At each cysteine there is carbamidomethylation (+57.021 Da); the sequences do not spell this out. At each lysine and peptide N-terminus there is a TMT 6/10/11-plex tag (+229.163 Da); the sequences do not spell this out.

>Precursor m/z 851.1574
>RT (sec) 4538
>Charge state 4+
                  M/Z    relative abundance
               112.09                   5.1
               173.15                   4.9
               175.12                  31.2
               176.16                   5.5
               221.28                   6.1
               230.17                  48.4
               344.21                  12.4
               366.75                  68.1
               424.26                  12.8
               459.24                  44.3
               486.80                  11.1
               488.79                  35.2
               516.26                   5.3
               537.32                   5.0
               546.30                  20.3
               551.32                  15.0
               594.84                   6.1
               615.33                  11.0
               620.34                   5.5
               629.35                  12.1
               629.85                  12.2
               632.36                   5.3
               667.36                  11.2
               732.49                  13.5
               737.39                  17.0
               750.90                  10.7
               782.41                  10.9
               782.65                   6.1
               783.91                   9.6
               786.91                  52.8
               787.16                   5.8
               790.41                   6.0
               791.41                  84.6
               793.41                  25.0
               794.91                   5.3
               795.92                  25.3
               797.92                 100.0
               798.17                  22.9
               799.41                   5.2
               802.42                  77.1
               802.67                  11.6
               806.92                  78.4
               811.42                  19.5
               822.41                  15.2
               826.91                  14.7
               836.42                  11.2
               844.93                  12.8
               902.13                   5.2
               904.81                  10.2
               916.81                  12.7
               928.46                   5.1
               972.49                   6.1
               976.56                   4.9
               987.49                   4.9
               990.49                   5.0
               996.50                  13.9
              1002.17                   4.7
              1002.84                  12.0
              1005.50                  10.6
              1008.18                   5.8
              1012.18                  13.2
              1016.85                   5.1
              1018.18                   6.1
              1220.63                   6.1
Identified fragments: 112.09 imm R-NH3, 175.12 y1, 230.17 intact tag, 344.21 b1, 366.75 y4^2, 424.26 y5^2, 459.24 b2, 486.80 b5^2, 488.79 y6^2, 516.26 b3, 546.30 y7^2, 551.32 b6^2, 594.84 b7^2, 615.33 b4, 629.35 b8-H3PO4^2, 629.85 b8-H3PO4^2+i, 667.36 y9^2, 732.49 y4, 737.39 b10-H3PO4^2, 844.93 b12-H3PO4^2, 976.56 y6, 1220.63 y8
What it could be:
1) NDGVKESS[Phospho]ESTNTT[Phospho]IEDEDTKVR: unlikely, 30%
2) NDGVKESS[Phospho]ESTNT[Phospho]TIEDEDTKVR: unlikely, 30%
3) NDGVKESSES[Phospho]TNTT[Phospho]IEDEDTKVR: unlikely, 5%
4) NDGVKESSES[Phospho]TNT[Phospho]TIEDEDTKVR: unlikely, 5%
The peaks do not settle the modification site.
Observed mass: 3400.600 Da

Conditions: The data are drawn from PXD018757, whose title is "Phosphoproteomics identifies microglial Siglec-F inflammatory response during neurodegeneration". Sample origin: Mus musculus. The sample: method: TMT labelled, phosphopeptide enrichment, LC-MS/MS. The proteins were cleaved with trypsin. Ion dissociation was performed by HCD.